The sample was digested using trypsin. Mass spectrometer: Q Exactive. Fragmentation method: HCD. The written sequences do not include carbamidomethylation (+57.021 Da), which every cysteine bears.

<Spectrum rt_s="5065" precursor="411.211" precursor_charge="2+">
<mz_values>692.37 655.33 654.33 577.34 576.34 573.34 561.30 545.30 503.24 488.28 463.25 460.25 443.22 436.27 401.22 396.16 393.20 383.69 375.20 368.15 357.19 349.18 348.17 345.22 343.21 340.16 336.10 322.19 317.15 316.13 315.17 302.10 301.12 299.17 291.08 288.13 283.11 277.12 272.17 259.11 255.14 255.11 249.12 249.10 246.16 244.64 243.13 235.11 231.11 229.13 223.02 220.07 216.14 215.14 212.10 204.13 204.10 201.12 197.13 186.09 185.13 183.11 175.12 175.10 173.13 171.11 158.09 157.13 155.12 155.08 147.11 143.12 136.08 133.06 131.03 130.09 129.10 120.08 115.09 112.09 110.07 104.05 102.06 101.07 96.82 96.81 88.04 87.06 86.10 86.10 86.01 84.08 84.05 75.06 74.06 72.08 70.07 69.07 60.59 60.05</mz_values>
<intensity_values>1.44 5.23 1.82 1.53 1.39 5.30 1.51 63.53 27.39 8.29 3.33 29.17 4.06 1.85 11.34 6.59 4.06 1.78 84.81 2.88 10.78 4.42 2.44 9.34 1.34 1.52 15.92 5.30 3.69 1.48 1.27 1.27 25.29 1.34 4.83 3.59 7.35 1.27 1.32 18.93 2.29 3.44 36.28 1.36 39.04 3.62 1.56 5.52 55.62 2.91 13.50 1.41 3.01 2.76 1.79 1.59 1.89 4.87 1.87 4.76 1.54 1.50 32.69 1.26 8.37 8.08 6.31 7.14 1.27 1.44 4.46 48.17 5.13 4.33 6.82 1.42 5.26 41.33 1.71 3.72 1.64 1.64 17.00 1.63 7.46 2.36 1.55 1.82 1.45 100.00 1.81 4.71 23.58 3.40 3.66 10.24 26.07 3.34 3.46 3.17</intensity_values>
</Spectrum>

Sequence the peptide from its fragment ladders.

A neutral mass of 820.407 Da follows from the precursor at m/z 411.211 with charge 2+.

Starting from water plus a proton (19.018), the y series reads from the C-terminus:
y1 175.12: +156.10 = R
y2 246.16: +71.04 = A
y3 375.20: +129.04 = E
y4 488.28: +113.08 = L/I
y5 545.30: +57.02 = G
y6 692.37: +147.07 = F
Beyond the last y ion, up to the whole peptide (MH+): 129.04 = E

Matched peptide: EFGIEAR. Calculated mass: 820.408 Da. The masses do not tell L from I, so that choice is not read from the ladders.

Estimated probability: 99%
Fragment assignments:
mz,ion
175.12,y1
246.16,y2
375.20,y3
488.28,y4
244.64,y4^2+
545.30,y5
692.37,y6
277.12,b2
158.09,y1-NH3
229.13,y2-NH3
357.19,y3-H2O
259.11,b2-H2O
316.13,b3-H2O
102.06,a1
249.12,a2
143.12,internal GI-CO
171.11,internal GI
215.14,internal IE-CO
243.13,internal IE
84.05,immonium E-H2O
86.10,immonium L/I
112.09,immonium R-NH3
120.08,immonium F